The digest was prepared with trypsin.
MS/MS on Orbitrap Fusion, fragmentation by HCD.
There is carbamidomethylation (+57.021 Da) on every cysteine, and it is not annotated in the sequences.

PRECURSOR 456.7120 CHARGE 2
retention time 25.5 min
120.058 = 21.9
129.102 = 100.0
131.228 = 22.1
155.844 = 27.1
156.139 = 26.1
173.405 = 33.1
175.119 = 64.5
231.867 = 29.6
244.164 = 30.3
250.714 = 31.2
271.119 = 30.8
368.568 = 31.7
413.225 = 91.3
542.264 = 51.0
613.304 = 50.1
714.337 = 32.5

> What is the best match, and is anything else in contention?
[Gln->pyro-Glu]-QSTAEHTR
ID confidence: 99%

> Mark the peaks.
[(175.12, "y1"), (413.23, "y3"), (542.26, "y4"), (613.30, "y5")]

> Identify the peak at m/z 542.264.
m/z 542.264 is due to y4, that is, the last 4 residues (EHTR), charge 1+.

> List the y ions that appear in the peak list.
y1, y3, y4 and y5.